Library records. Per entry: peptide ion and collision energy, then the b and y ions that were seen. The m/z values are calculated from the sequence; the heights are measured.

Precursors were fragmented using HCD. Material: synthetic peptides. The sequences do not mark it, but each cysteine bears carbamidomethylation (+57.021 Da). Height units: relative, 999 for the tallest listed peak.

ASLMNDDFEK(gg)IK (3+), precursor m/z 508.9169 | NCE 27
147.113 460 y1
159.076 440 b2
260.197 360 y2
272.160 200 b3
389.727 140 y5^2+
403.201 90 b4
502.335 659 y3
504.753 60 y7^2+
561.775 470 y8^2+
627.295 999 y9^2+
631.377 909 y4
632.271 90 b6
683.837 639 y10^2+
727.353 410 y11^2+
747.298 250 b7
778.446 579 y5
893.473 340 y6
1008.500 440 y7
1122.543 739 y8
1253.583 110 y9

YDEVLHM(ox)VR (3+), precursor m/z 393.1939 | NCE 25
175.119 70 y1
274.187 50 y2
279.098 130 b2
279.644 200 y4^2+
336.187 250 y5^2+
385.721 170 y6^2+
408.140 40 b3
421.223 140 y3
450.242 310 y7^2+
507.755 999 y8^2+
558.282 360 y4
620.293 20 b5
671.366 290 y5
770.434 60 y6

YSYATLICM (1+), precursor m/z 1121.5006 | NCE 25
251.103 44 b2
310.089 485 y2
414.166 73 b3
423.173 250 y3
485.203 147 b4
536.257 382 y4
586.251 206 b5
637.305 191 y5
699.335 999 b6
708.342 59 y6
812.419 573 b7
871.405 59 y7
972.450 118 b8

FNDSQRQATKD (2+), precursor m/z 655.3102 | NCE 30
262.119 200 b2
262.140 440 y2
363.187 250 y3
377.146 180 b3
434.225 80 y4
467.241 300 y8^2+
524.744 210 b9^2+
581.776 320 y10^2+
588.791 170 b10^2+
718.384 130 y6
748.337 120 b6
876.396 140 b7
933.475 190 y8
947.433 549 b8
1048.481 999 b9
1162.545 80 y10

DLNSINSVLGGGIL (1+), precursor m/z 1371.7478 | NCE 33
229.118 292 b2
245.186 31 y2
343.161 507 b3
359.229 15 y4
416.250 123 y5
430.193 999 b4
529.334 215 y6
543.277 384 b5
628.403 61 y7
657.320 200 b6
715.435 31 y8
744.352 369 b7
829.478 31 y9
843.421 200 b8
956.505 61 b9
1013.526 15 b10
1070.548 15 b11
1127.569 46 b12

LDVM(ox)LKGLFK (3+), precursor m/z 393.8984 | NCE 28
147.113 340 y1
229.118 160 b2
294.181 190 y2
407.265 30 y3
426.754 480 y7^2+
464.287 230 y4
475.222 60 b4
476.288 559 y8^2+
533.802 999 y9^2+
592.382 210 y5
705.466 410 y6
773.423 110 b7
852.501 360 y7

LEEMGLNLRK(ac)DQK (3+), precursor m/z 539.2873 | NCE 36
147.113 699 y1
243.134 939 b2
275.171 480 y2
372.177 90 b3
472.270 250 y7^2+
557.322 989 y9^2+
622.843 849 y10^2+
687.364 999 y11^2+
716.405 130 y5
751.885 280 y12^2+
829.489 100 y6
943.532 519 y7
1056.616 270 y8
1113.637 599 y9
1244.678 110 y10

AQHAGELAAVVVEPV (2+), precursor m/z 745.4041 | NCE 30
118.086 60 y1
215.139 999 y2
337.162 20 b3
344.182 40 y3
389.696 20 b8^2+
408.199 30 b4
425.214 100 b9^2+
474.749 170 b10^2+
524.283 90 b11^2+
594.263 40 b6
707.347 70 b7
778.384 100 b8
849.421 230 b9
948.490 320 b10
1047.558 180 b11
1146.627 90 b12
1275.669 130 b13

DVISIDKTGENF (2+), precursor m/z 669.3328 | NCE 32
166.086 130 y1
215.103 999 b2
280.129 110 y2
328.187 240 b3
415.219 130 b4
462.227 10 y8^2+
528.303 10 b5
567.241 70 y5
695.336 190 y6
810.363 500 y7
872.472 30 b8
923.447 270 y8
929.494 20 b9
1010.479 699 y9
1058.536 50 b10
1123.563 140 y10
1172.579 20 b11